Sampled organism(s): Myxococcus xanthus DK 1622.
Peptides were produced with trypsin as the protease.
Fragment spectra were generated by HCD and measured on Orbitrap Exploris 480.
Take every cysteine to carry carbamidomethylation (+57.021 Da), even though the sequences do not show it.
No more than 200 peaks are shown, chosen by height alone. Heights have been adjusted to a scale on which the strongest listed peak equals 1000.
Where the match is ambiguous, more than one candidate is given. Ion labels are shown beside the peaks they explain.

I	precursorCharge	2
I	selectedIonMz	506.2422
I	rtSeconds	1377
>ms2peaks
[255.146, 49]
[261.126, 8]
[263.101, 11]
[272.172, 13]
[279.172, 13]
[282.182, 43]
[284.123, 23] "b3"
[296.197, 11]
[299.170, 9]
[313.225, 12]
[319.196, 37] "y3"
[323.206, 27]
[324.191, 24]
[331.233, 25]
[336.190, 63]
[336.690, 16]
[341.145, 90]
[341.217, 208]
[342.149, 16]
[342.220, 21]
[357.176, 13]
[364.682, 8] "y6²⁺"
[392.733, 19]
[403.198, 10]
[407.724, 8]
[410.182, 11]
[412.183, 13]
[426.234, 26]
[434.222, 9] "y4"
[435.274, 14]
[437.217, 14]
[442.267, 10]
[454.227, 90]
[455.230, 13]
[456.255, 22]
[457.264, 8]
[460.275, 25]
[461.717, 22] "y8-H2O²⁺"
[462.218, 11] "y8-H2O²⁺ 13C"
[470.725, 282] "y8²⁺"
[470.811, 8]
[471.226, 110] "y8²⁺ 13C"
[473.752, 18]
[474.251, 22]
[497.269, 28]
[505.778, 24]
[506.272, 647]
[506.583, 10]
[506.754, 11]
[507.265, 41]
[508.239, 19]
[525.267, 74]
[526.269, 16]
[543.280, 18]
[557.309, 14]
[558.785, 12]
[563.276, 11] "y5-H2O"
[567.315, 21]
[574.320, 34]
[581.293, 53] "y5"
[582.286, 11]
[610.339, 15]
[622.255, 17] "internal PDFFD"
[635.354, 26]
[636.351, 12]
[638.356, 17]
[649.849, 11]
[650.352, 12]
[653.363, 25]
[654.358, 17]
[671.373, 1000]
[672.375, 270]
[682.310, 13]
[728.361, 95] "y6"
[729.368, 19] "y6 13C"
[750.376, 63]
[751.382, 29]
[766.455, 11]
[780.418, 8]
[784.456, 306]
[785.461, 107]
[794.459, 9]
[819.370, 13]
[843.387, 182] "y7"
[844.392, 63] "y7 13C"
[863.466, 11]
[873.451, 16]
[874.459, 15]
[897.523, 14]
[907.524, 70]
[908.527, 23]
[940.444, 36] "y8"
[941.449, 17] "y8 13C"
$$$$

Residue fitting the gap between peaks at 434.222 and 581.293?
Observed difference: 147.071. Matching residue: phenylalanine (F). Residue mass: 147.068.

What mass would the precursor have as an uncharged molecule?
1010.470 Da, obtained as 2 × (m/z − 1.00728).

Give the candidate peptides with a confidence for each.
{"APDFFDTAK": "99%"}
Probable co-eluting peptide: NLIPNELAK (2+, m/z 506.30): y3 331.23, b3 341.22, y4 460.28, y5 574.32, y6 671.37, y7 784.46